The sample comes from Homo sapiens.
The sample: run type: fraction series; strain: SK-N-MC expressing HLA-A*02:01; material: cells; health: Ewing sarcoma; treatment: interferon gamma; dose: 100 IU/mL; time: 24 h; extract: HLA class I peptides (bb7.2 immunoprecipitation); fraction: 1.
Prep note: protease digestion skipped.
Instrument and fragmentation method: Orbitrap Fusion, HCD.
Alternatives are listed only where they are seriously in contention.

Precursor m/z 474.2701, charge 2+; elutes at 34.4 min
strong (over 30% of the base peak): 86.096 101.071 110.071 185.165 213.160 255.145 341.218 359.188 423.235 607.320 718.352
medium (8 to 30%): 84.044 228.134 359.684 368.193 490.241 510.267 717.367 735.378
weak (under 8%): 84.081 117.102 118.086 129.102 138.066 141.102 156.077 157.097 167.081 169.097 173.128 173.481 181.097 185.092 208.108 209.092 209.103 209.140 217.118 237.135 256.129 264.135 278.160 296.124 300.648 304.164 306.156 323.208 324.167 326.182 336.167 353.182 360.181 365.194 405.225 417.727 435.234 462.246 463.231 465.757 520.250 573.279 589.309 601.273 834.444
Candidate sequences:
1. IVQPSPAHV | 99%
Modified residues: none
Calculated monoisotopic mass: 946.5236 Da
Precursor error: +2.1 ppm
Share of listed intensity explained: 86%
Species: Homo sapiens
Order not shown by the fragments: none
Peak labels: 118.086 [y1]; 255.145 [y2]; 326.182 [y3]; 423.235 [y4]; 510.267 [y5]; 607.320 [y6]; 304.164 [y6^2]; 735.378 [y7]; 368.193 [y7^2]; 834.444 [y8]; 417.727 [y8^2]; 213.160 [b2]; 341.218 [b3]; 237.135 [y2-H2O]; 405.225 [y4-H2O]; 589.309 [y6-H2O]; 717.367 [y7-H2O]; 718.352 [y7-NH3]; 359.188 [y7-H2O^2]; 323.208 [b3-H2O]; 185.165 [a2]; 465.757 [parent-NH3^2]; 141.102 [internal PA-CO]; 157.097 [internal PS-CO]; 167.081 [internal PS-H2O]; 169.097 [internal PA]; 185.092 [internal PS]; 209.103 [internal AH]; 228.134 [internal VQ]; 256.129 [internal SPA]; 306.156 [internal PAH]; 353.182 [internal PSPA]; 490.241 [internal PSPAH]; 84.044 [imm(Q-NH3)]; 86.096 [imm(L/I)]; 101.071 [imm(Q)]; 110.071 [imm(H)]